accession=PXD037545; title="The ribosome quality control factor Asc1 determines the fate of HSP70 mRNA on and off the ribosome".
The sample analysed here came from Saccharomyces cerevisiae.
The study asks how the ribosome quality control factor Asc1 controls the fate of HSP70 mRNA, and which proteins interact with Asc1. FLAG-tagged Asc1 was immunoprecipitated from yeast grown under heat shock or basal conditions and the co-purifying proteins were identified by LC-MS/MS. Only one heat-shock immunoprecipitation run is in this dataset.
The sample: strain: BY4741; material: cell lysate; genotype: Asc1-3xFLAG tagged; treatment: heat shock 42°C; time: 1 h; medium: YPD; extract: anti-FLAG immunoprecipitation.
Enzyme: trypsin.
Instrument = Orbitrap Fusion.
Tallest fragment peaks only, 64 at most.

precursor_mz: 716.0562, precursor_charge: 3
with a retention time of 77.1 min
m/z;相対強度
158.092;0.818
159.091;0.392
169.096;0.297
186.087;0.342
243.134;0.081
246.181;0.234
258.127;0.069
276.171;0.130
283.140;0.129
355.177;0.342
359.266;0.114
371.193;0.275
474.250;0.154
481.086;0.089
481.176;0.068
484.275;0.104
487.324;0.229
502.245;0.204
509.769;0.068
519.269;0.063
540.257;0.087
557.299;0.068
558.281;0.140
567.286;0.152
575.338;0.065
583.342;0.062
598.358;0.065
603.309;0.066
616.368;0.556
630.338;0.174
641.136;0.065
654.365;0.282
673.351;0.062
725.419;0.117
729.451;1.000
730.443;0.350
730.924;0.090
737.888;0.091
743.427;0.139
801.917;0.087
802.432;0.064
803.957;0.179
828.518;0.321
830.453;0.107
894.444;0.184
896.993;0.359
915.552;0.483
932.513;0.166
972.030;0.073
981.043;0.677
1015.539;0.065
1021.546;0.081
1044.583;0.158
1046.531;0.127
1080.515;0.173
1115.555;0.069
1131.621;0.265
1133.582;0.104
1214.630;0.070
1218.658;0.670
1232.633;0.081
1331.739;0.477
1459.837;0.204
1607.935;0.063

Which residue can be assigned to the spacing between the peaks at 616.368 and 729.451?
The spacing comes out at 113.083. That corresponds to leucine or isoleucine (L/I), residue mass 113.084.

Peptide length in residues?
Its length is 19 residues.

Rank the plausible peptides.
NAPAWFKLSSESVIEQIVK 99%

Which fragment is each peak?
246.181 y_2+, 359.266 y_3+, 487.324 y_4+, 616.368 y_5+, 729.451 y_6+, 828.518 y_7+, 915.552 y_8+, 1131.621 y_10+, 1218.658 y_11+, 1331.739 y_12+, 1459.837 y_13+, 803.957 y_14++, 896.993 y_15++, 932.513 y_16++, 981.043 y_17++, 654.365 y_17+++, 186.087 b_2+, 283.140 b_3+, 540.257 b_5+, 1015.539 b_9+, 894.444 b_16++, 598.358 y_5-H2O+, 972.030 y_17-H2O++, 158.092 a_2+, 169.096 AP internal, 243.134 IE internal, 276.171 FK internal, 355.177 PAW internal, 371.193 IEQ internal, 484.275 IEQI internal, 502.245 PAWF internal, 575.338 WFKL internal, 630.338 PAWFK internal, 743.427 PAWFKL internal, 159.091 W immonium